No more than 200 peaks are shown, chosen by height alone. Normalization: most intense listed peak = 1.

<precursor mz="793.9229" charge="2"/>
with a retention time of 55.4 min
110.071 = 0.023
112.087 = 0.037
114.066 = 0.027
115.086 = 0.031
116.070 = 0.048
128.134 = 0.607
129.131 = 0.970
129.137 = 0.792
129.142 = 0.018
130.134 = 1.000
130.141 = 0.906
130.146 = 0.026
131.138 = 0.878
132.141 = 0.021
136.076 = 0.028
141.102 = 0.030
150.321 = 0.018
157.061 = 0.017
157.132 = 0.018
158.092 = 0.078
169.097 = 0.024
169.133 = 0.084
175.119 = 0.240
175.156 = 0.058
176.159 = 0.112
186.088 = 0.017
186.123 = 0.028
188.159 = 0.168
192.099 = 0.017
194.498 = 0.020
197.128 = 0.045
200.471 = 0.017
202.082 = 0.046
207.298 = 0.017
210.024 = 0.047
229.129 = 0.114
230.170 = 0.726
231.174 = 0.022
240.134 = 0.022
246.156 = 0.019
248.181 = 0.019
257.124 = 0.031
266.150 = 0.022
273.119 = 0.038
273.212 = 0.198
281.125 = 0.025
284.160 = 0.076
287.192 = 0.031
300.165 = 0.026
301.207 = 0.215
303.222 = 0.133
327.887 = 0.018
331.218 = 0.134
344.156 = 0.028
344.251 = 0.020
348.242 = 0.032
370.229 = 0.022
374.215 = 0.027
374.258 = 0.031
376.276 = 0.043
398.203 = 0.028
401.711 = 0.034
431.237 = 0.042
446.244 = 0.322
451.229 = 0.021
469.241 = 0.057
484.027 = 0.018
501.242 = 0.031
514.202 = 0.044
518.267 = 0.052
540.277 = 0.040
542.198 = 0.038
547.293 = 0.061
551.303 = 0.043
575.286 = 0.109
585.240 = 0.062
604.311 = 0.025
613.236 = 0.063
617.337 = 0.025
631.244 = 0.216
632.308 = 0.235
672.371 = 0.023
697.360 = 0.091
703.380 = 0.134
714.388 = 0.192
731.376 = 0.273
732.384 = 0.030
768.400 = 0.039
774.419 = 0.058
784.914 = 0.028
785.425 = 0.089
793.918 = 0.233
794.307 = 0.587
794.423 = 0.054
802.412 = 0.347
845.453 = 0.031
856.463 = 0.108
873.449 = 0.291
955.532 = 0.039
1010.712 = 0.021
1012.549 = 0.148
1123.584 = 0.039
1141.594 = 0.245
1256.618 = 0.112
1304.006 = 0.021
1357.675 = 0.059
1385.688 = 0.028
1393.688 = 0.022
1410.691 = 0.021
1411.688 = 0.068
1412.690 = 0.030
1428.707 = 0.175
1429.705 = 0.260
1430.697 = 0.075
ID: (tmt)-TDEGVAAPVSGGAAR
Estimated probability: 99%
Other contenders: none close
Mods: a TMT 6/10/11-plex tag on the N-terminus
Error: +3.1 ppm
Matched intensity: 76%
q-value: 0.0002
Protein: Bridge-like lipid transfer protein family member 3A (BLTP3A, Q6BDS2)
Residues: 1078-1092
Species: Homo sapiens
Order not fixed by the main ion series: G12-A13
Peaks accounted for: reporter ion = 130.134; reporter ion = 129.131; reporter ion = 130.141; reporter ion = 131.138; reporter ion = 129.137; tag ion = 230.170; reporter ion = 128.134; b6 = 802.412; b2 = 446.244; b7 = 873.449; b5 = 731.376; y13 = 1141.594; y1 = 175.119; b4 = 632.308; p 2+ = 793.918; y8 = 714.388; y12 = 1012.549; a5 = 703.380; b1 = 331.218; a1 = 303.222; y2-NH3 = 229.129; y14 = 1256.618; b3 = 575.286; y10 = 856.463; y8-NH3 = 697.360; y9 = 785.425; PV-CO internal = 169.133; y1-NH3 = 158.092; PVS internal = 284.160; a3 = 547.293; a6 = 774.419; PVSGGA internal = 469.241; p 2+ iso1 = 794.423; y6 = 518.267; SGG internal = 202.082; PV internal = 197.128; y5 = 431.237; y11 = 955.532; y9-NH3 = 768.400; y13-H2O = 1123.584; SGGA internal = 273.119; immonium R-NH3 = 112.087; y6-NH3 = 501.242; a7 = 845.453; GGAA internal = 257.124; AP-CO internal = 141.102; b5 iso1 = 732.384; PVSGG internal = 398.203; p-H2O 2+ = 784.914; y4 = 374.215; reporter ion = 130.146; y3-NH3 = 300.165; a4 = 604.311; y7 = 617.337; AP internal = 169.097; tag ion iso1 = 231.174; AAP internal = 240.134; PVS-H2O internal = 266.150; reporter ion iso1 = 132.141; y2 = 246.156; reporter ion = 129.142; GGA internal = 186.088

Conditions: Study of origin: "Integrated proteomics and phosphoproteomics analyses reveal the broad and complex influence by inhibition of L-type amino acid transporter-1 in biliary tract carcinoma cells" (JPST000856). Organism of origin: Homo sapiens. Experimental condition: strain: KKU-100; material: biliary tract cancer cells; extract: whole proteome. Digestion of the proteins employed trypsin. Acquisition instrument: Q Exactive.